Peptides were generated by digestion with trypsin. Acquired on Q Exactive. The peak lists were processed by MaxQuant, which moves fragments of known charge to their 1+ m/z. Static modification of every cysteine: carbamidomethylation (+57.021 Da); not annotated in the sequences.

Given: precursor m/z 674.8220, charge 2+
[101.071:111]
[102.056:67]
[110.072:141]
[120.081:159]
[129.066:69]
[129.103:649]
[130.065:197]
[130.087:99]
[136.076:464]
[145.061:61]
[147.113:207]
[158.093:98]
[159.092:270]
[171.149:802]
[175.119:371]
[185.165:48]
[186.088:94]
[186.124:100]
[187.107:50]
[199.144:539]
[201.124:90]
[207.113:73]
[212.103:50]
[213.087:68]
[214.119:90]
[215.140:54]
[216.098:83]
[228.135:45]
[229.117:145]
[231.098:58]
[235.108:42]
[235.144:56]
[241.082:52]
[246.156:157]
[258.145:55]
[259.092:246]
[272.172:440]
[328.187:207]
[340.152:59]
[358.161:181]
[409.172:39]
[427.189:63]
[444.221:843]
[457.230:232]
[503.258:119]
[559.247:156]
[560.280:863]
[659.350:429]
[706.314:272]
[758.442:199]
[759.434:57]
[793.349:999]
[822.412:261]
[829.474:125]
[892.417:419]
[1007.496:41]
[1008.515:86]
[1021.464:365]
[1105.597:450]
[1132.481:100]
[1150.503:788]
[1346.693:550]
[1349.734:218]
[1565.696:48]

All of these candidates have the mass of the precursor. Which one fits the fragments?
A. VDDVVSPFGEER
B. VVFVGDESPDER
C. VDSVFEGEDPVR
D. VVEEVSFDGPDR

The answer is VVEEVSFDGPDR, option D. Ion matches (b and y): 1 for A, 3 for B, 1 for C and 11 for D.

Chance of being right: 99%
Ion assignments: 793.349 (y7); 444.221 (y4); 171.149 (a2); 1150.503 (y10); 199.144 (b2); 892.417 (y8); 175.119 (y1); 1021.464 (y9); 706.314 (y6); 259.092 (internal EE); 457.230 (b4); 328.187 (b3); 358.161 (internal VEE); 120.081 (immonium F); 559.247 (y5); 229.117 (internal VE); 158.093 (y1-NH3); 201.124 (internal VE-CO); 207.113 (internal SF-CO); 213.087 (internal PD); 102.056 (immonium E); 340.152 (internal VEE-H2O); 231.098 (internal EE-CO); 241.082 (internal EE-H2O); 187.107 (internal VS); 235.108 (internal SF)